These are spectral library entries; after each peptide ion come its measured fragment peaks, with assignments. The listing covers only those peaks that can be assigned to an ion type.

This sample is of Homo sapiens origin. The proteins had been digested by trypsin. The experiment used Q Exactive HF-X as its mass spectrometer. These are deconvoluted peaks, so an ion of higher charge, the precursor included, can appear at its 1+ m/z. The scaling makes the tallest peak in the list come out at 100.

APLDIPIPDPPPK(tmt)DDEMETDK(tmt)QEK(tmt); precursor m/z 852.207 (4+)
2474.3064, 100% y15
2377.2539, 22% y14
397.2081, 16% b4
326.1710, 12% PLD internal
2280.2014, 12% y13
183.1492, 9% PL-CO internal
990.6348, 8% y4
482.2972, 7% a5
2686.3860, 6% y17
211.1441, 5% PL internal
2456.2913, 5% y15-H2O
169.0971, 4% b2
510.2921, 3% b5
230.1701, 3% tag ion
439.2552, 3% PLDI internal
141.1022, 3% a2
1595.8359, 2% y9
1710.8625, 2% y10
213.0869, 2% PD internal
282.1812, 2% b3
1206.7100, 2% y6
376.2757, 1% y1
764.4510, 1% PPPK(tmt)D internal
879.4785, 1% PPPK(tmt)DD internal
264.1707, 1% b3-H2O
1466.7925, 1% y8
2359.2393, 1% y14-H2O
How sure: secure

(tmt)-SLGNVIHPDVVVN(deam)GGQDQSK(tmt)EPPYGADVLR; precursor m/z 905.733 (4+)
813.5031, 100% b6
700.4188, 95% b5
110.0712, 86% immonium H
2046.0433, 75% y17
987.5255, 66% y9
950.5616, 51% b7
2161.0715, 49% y18
601.3506, 49% b4
1162.6416, 45% b9
2670.3540, 42% y23
2260.1394, 40% y19
312.1559, 39% PDV internal
1688.9165, 31% b15
387.2710, 30% y3
213.0868, 27% PD internal
1261.7098, 26% b10
175.1189, 22% y1
230.1700, 22% tag ion
2359.2075, 21% y20
672.4243, 19% a5
1360.7781, 19% b11
411.2235, 17% PDVV internal
1233.7147, 16% a10
3619.9170, 16% precursor
2458.2742, 14% y21
2789.4111, 11% y24-H2O
1671.8938, 10% b15-NH3
922.5664, 9% a7
2573.3027, 8% y22
2144.0513, 7% y18-NH3
785.5089, 7% a6
235.1188, 7% HP internal
1560.8574, 7% y12
How sure: probable

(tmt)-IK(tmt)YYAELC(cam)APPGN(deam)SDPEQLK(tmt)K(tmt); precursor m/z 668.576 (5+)
1226.7197, 100% b6
1200.7728, 94% y6
1339.8046, 49% b7
1671.9341, 48% y11
1768.9860, 48% y12
1499.8337, 39% b8
1402.8331, 30% y8
1471.8401, 27% a8
1097.6771, 25% b5
1574.8796, 22% y10
230.1700, 18% tag ion
376.2756, 18% y1
1026.6395, 17% b4
367.1610, 15% PPGN(deam) internal
1570.8738, 11% b9
1198.7209, 11% a6
1517.8632, 10% y9
133.0430, 9% immonium C(cam)
472.1672, 6% PGN(deam)SD internal
136.0758, 6% immonium Y
1311.8082, 6% a7
569.2202, 6% PPGN(deam)SD internal
974.6767, 6% y4
1315.8004, 5% y7
270.1083, 5% PGN(deam) internal
863.5771, 4% b3
How sure: secure